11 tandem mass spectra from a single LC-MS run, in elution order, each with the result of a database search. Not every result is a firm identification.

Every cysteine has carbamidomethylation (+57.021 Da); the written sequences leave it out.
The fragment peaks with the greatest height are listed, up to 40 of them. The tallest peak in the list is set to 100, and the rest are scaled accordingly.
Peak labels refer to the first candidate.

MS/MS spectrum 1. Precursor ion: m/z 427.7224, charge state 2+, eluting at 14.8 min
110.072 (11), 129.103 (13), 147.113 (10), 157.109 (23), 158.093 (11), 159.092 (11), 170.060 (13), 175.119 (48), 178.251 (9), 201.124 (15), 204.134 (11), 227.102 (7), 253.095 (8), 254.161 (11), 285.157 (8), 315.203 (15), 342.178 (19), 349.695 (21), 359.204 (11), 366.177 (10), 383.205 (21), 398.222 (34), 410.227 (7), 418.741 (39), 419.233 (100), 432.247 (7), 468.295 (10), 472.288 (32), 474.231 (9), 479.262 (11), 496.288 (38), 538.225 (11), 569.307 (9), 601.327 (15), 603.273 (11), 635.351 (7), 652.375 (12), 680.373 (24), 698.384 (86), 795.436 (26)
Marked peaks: 147.113 [y1], 204.134 [y2], 432.247 [y4], 569.307 [y5], 285.157 [y5²⁺], 538.225 [b5], 129.103 [y1-H2O], 110.072 [imm. H]
Sequence: GDLHDIGK
Match probability: 40%
Alternative assignments: GDIHDLGK, 40%; GDIHDIGK, 10%
Probable second peptide in the scan: RPELPSR/2 at m/z 427.75, with 175.119 [y1], 254.161 [b2], 359.204 [y3], 383.205 [b3], 472.288 [y4], 496.288 [b4], 680.373 [b6], 698.384 [y6]

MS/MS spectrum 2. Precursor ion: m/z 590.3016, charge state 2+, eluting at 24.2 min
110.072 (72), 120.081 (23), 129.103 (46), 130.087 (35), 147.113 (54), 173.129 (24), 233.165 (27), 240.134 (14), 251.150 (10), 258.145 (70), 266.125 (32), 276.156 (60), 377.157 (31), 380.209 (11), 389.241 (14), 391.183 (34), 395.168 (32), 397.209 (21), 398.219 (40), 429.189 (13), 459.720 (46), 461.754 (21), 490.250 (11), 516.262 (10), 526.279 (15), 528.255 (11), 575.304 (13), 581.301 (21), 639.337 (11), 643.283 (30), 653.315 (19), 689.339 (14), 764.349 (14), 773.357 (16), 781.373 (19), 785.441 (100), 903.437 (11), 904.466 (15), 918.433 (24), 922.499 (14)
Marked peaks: 147.113 [y1], 276.156 [y2], 389.241 [y3], 575.304 [y5], 785.441 [y7], 922.499 [y8], 461.754 [y8²⁺], 395.168 [b3], 129.103 [y1-H2O], 130.087 [y1-NH3], 258.145 [y2-H2O], 377.157 [b3-H2O], 773.357 [b7-H2O], 581.301 [p-H2O²⁺], 266.125 [int. QH], 397.209 [int. PLAD], 639.337 [int. PLADLE], 110.072 [imm. H]
Sequence: EQHPLADLEK
Match probability: 90%
Alternative assignments: none
Modified residues: none
Error: -3.8 ppm
Cleavages seen: 6 of 9
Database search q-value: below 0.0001
Residues the ladder does not order: E1-Q2, P4-L5, A6-D7
Probable second peptide in the scan: FLHQYVDEK/2 at m/z 589.80, with 391.183 [y3], 398.219 [b3], 490.250 [y4], 526.279 [b4], 653.315 [y5], 689.339 [b5], 781.373 [y6], 903.437 [b7], 918.433 [y7]

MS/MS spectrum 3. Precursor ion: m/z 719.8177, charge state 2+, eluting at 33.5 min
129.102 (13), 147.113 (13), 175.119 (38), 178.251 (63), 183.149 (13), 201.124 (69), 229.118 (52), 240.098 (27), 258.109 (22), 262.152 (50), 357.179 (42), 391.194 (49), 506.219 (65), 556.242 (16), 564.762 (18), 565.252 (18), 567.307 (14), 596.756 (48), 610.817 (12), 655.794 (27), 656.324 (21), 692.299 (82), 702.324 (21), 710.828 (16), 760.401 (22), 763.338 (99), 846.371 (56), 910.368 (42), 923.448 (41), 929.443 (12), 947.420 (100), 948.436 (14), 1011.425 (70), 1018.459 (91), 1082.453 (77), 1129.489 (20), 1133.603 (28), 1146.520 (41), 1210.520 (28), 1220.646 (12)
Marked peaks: 175.119 [y1], 262.152 [y2], 391.194 [y3], 506.219 [y4], 692.299 [y5], 763.338 [y6], 910.368 [y7], 1011.425 [y8], 1082.453 [y9], 1210.520 [y10], 229.118 [b2], 357.179 [b3], 846.371 [y7-CH4SO], 947.420 [y8-CH4SO], 1018.459 [y9-CH4SO], 1146.520 [y10-CH4SO], 596.756 [y10-H2O²⁺], 201.124 [a2], 240.098 [int. EQ-H2O], 258.109 [int. EQ]
Sequence: VEQATM(ox)AWDESR
Match probability: 99%
Alternative assignments: none
Modified residues: oxidation on M6
Error: +1.0 ppm
Cleavages seen: 10 of 11
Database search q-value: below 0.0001
Residues the ladder does not order: V1-E2

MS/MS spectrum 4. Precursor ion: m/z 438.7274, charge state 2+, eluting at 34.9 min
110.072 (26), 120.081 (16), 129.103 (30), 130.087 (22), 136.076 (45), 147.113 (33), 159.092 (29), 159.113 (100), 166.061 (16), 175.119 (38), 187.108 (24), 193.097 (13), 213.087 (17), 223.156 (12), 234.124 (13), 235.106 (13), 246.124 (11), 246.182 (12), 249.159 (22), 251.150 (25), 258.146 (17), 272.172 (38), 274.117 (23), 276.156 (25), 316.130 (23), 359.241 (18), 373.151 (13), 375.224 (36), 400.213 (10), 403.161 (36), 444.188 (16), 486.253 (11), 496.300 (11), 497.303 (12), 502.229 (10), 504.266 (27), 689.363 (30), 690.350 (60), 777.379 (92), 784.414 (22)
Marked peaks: 147.113 [y1], 276.156 [y2], 375.224 [y3], 504.266 [y4], 690.350 [y5], 777.379 [y6], 187.108 [b2], 502.229 [b4], 129.103 [y1-H2O], 130.087 [y1-NH3], 258.146 [y2-H2O], 486.253 [y4-H2O], 159.113 [a2], 246.124 [int. SW-CO], 274.117 [int. SW], 316.130 [int. WE], 403.161 [int. SWE], 159.092 [imm. W]
Sequence: VSWEVEK
Match probability: 99%
Alternative assignments: none
Modified residues: none
Error: +1.6 ppm
Cleavages seen: 6 of 6
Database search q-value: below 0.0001
Residues the ladder does not order: none

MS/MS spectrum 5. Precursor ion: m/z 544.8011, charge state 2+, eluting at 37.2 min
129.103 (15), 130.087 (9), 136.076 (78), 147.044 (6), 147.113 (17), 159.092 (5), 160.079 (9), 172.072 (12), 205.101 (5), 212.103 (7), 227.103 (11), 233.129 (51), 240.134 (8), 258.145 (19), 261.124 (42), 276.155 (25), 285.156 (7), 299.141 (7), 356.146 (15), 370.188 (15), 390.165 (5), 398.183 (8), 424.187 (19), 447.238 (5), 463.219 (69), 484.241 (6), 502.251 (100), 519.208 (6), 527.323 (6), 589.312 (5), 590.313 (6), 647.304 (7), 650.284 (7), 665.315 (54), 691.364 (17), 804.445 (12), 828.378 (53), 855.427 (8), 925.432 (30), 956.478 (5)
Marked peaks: 147.113 [y1], 691.364 [y6], 804.445 [y7], 172.072 [b2], 285.156 [b3], 129.103 [y1-H2O], 130.087 [y1-NH3]
Sequence: GNLLSETQVK
Match probability: 90%
Alternative assignments: none
Modified residues: none
Error: +0.3 ppm
Cleavages seen: 4 of 9
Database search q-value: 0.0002
Residues the ladder does not order: G1-N2, S5-V9
Probable second peptide in the scan: YPYYPEEK/2 at m/z 544.75, with 261.124 [b2], 276.155 [y2], 424.187 [b3], 502.251 [y4], 665.315 [y5], 828.378 [y6], 925.432 [y7]

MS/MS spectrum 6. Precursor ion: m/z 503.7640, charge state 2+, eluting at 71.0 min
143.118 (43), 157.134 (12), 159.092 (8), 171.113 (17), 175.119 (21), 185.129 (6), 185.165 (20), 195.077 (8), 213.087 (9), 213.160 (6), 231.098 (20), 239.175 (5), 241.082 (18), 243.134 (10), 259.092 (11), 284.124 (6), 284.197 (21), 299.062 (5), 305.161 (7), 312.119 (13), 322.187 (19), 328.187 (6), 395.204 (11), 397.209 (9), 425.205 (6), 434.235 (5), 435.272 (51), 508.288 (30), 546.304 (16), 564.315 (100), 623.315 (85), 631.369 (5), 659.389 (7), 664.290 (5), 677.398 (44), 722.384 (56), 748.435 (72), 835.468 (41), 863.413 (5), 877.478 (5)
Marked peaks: 175.119 [y1], 322.187 [y2], 435.272 [y3], 564.315 [y4], 677.398 [y5], 748.435 [y6], 877.478 [y7], 259.092 [b2], 305.161 [y2-NH3], 546.304 [y4-H2O], 659.389 [y5-H2O], 241.082 [b2-H2O], 312.119 [b3-H2O], 425.205 [b4-H2O], 231.098 [a2], 157.134 [int. AL-CO], 185.129 [int. AL], 243.134 [int. LE]
Sequence: EEALELFR
Match probability: 99%
Alternative assignments: none
Modified residues: none
Error: +0.3 ppm
Cleavages seen: 7 of 7
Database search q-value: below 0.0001
Residues the ladder does not order: none

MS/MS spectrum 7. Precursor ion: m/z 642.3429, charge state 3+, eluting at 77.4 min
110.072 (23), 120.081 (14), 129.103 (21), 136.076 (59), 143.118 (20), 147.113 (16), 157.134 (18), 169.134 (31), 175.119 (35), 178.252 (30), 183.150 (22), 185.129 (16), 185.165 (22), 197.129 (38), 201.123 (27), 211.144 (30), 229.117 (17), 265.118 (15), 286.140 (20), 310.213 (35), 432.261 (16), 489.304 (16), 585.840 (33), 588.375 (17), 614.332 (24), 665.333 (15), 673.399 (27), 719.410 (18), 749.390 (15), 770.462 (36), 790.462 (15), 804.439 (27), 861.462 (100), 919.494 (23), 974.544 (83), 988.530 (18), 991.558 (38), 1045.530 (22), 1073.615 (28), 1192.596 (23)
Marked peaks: 175.119 [y1], 432.261 [y4], 1045.530 [y10], 1192.596 [y11], 665.333 [y12²⁺], 185.129 [b2], 157.134 [a2], 110.072 [imm. H], 120.081 [imm. F]
Sequence: LAQVALHFGVNDLDGTVR
Match probability: 90%
Alternative assignments: none
Modified residues: none
Error: -5.1 ppm
Cleavages seen: 6 of 17
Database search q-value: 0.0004
Residues the ladder does not order: L1-A2, Q3-L6, G9-D14, G15-V17
Probable second peptide in the scan: IPVIGMGGIVTAR/2 at m/z 642.38, with 211.144 [b2], 310.213 [b3], 673.399 [y7], 804.439 [y8], 861.462 [y9], 974.544 [y10], 1073.615 [y11]

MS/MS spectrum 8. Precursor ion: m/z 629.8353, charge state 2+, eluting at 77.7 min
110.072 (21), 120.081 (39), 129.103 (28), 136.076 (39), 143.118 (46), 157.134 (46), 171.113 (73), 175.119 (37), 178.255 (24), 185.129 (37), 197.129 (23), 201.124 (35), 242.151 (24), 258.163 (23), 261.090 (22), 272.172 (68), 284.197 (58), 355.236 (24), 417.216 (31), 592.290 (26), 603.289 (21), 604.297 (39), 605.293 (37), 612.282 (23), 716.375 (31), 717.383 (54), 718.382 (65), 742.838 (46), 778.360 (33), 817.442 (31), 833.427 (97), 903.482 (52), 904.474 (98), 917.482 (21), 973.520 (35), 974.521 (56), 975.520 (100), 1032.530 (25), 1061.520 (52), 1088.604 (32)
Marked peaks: 175.119 [y1], 185.129 [b2], 242.151 [b3], 355.236 [b4], 157.134 [a2]
Sequence: ALGLGIDLEDSR
Match probability: 90%
Alternative assignments: none
Modified residues: none
Error: -0.3 ppm
Cleavages seen: 4 of 11
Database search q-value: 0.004
Residues the ladder does not order: A1-L2, G5-S11
Probable second peptide in the scan: VAIASVLAMEPR/2 at m/z 628.86, with 171.113 [b2], 272.172 [y2], 284.197 [b3], 603.289 [y5], 716.375 [y6], 973.520 [y9]

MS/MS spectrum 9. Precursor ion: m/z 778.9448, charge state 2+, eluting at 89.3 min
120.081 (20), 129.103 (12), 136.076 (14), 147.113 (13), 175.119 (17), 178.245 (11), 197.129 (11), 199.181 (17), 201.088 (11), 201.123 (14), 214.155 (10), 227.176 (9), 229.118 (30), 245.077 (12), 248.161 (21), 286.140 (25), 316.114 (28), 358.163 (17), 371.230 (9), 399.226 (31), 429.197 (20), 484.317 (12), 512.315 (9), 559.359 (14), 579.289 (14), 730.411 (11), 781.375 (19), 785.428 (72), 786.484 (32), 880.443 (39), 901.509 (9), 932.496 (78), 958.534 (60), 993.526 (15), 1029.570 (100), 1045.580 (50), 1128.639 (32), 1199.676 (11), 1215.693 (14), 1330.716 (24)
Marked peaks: 175.119 [y1], 785.428 [y7], 932.496 [y8], 1045.580 [y9], 1215.693 [y11], 1330.716 [y12], 227.176 [b2], 399.226 [b4], 199.181 [a2], 371.230 [a4], 286.140 [int. LDG], 120.081 [imm. F]
Sequence: ILDGLIFPQQGTVR
Match probability: 99%
Alternative assignments: none
Modified residues: none
Error: +1.8 ppm
Cleavages seen: 7 of 13
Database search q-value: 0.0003
Residues the ladder does not order: P8-V13

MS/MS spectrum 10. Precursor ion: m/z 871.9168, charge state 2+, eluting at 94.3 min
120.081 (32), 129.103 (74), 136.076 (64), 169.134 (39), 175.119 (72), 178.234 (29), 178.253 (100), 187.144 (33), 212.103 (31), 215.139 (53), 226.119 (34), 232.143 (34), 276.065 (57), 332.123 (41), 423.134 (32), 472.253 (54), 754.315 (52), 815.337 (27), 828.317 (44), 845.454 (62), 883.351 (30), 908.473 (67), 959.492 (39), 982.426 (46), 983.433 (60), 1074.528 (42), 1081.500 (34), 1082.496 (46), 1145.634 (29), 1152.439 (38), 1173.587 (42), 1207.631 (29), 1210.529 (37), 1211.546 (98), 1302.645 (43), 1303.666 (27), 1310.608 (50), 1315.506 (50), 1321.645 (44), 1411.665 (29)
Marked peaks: 908.473 [y8], 1207.631 [y11], 276.065 [b2], 423.134 [b3], 129.103 [y1-H2O], 1303.666 [y12-NH3], 120.081 [imm. F], 136.076 [imm. Y]
Sequence: DCFIALDPASTELYK
Match probability: 90%
Alternative assignments: none
Modified residues: only the fixed ones
Error: -2.4 ppm
Cleavages seen: 4 of 14
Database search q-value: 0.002
Residues the ladder does not order: D1-C2, A5-D7, P8-K15
Probable second peptide in the scan: TILLEVDNPLYPEAR/2 at m/z 871.97, with 175.119 [y1], 215.139 [b2], 472.253 [y4], 845.454 [y7], 959.492 [y8], 1074.528 [y9], 1173.587 [y10]

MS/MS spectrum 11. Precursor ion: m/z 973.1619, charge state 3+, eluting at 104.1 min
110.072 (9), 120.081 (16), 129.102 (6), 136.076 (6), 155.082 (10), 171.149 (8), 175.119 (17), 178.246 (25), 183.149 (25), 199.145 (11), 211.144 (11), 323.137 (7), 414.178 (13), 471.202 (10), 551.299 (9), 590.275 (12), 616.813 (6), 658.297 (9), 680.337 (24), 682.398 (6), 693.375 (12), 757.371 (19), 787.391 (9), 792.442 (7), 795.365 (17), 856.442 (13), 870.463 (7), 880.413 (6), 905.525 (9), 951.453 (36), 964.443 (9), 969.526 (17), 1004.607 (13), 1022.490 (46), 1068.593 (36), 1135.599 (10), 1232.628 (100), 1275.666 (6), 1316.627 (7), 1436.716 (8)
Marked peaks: 175.119 [y1], 551.299 [y5], 680.337 [y6], 795.365 [y7], 951.453 [y9], 1022.490 [y10], 1232.628 [y12], 616.813 [y12²⁺], 1436.716 [y14], 199.145 [b2], 693.375 [b6], 856.442 [b7], 969.526 [b8], 1068.593 [b9], 792.442 [b7-CH4SO], 905.525 [b8-CH4SO], 171.149 [a2], 155.082 [int. PG], 183.149 [int. LP-CO], 211.144 [int. LP], 414.178 [int. PGMQ], 471.202 [int. PGMQG], 757.371 [int. PM(ox)HYLV], 110.072 [imm. H], 120.081 [imm. F], 136.076 [imm. Y]
Sequence: VVLPM(ox)HYLVPGMQGFPIAGVDEFTAGR
Match probability: 99%
Alternative assignments: none
Modified residues: oxidation on M5
Error: -0.9 ppm
Cleavages seen: 13 of 26
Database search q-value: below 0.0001
Residues the ladder does not order: L3-H6, P10-Q13, G14-F15, P16-I17, G19-V20, F23-G26

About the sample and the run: Sample: Moorella thermoacetica ATCC 39073. Conditions of this sample: strain: ATCC 39073. The protein sample was treated with trypsin for digestion. Which instrument and fragmentation? Orbitrap Fusion Lumos and HCD.